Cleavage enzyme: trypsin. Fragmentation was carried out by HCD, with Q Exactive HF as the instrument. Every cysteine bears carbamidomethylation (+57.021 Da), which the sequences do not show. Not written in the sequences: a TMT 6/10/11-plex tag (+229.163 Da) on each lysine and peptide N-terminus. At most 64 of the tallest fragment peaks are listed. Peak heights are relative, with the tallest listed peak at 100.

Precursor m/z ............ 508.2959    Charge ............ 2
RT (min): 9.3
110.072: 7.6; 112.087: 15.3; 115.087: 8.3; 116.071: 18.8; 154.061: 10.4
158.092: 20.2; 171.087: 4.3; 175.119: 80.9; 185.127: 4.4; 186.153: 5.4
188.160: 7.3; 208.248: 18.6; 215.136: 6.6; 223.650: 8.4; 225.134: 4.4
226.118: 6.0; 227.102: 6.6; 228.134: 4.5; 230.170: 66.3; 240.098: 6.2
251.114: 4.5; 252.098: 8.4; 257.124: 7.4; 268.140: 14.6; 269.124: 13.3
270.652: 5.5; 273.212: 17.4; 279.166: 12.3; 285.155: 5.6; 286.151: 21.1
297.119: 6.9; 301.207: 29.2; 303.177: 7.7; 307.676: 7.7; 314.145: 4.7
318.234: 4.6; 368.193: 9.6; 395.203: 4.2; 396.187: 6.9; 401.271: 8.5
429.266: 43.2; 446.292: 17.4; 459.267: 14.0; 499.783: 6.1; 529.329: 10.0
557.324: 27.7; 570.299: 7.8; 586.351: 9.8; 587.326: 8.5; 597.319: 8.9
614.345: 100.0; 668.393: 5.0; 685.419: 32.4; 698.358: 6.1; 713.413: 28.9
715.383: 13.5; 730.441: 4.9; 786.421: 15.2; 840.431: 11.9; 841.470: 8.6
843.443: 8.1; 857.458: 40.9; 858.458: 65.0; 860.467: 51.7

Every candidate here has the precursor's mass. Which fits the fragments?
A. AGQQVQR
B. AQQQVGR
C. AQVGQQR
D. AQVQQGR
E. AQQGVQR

Option E.

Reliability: 0.99
Peak identities:
175.12 y(1)
303.18 y(2)
459.27 y(4)
587.33 y(5)
715.38 y(6)
301.21 b(1)
429.27 b(2)
557.32 b(3)
614.35 b(4)
713.41 b(5)
841.47 b(6)
158.09 y(1)-NH3
286.15 y(2)-NH3
570.30 y(5)-NH3
698.36 y(6)-NH3
597.32 b(4)-NH3
273.21 a(1)
401.27 a(2)
529.33 a(3)
586.35 a(4)
685.42 a(5)
499.78 p-NH3++
228.13 VQ internal
257.12 QQ internal
285.16 QGV internal
314.15 QQG internal
112.09 imm. R-NH3
230.17 tag ion